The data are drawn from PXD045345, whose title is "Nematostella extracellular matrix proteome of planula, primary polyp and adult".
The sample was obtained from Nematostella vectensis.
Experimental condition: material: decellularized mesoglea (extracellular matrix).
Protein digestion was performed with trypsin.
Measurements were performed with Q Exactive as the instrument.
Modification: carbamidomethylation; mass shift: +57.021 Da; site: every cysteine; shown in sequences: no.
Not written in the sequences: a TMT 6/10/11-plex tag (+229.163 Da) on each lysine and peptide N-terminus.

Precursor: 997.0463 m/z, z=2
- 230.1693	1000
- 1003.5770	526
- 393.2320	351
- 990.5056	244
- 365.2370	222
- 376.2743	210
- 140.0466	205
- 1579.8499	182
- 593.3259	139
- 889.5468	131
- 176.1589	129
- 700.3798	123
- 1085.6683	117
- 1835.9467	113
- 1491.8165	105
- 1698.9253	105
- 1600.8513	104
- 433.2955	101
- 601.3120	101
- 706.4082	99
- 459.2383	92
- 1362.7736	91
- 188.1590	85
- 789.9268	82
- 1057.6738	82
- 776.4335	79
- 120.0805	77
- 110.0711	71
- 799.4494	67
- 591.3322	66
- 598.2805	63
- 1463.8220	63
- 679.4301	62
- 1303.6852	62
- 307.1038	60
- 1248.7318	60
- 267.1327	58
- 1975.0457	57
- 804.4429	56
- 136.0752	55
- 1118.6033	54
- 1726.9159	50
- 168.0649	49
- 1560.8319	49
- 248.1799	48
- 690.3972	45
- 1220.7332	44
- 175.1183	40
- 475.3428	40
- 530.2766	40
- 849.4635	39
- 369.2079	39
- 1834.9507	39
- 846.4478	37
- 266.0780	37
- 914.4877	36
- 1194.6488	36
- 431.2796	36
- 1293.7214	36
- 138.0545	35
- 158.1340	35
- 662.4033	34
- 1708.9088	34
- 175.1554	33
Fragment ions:
120.0805: immonium F
230.1693: cleaved tag
376.2743: y1+
459.2383: b2+
475.3428: y2+
530.2766: b3+
601.3120: b4+
662.4033: y4-NH3+
679.4301: y4+
700.3798: b5+
799.4494: b6+
1194.6488: y8+
1293.7214: y9+
1463.8220: y11+
Proposed peptide: NDAAVVCNQLGFVK - 0.90
PTMs: only the fixed ones; Precursor error: -4.4 ppm; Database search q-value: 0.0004; Precursor neutral mass: 1992.078 Da
Likely also present: YPTVNADPSLLCGK [z=2] - y2+ 433.2955, b3+ 591.3322, y3+ 593.3259, b4+ 690.3972, y4+ 706.4082, b5+ 804.4429, b7+ 990.5056, y7+ 1003.5770, y8+ 1118.6033, y10+ 1303.6852, y13+ 1600.8513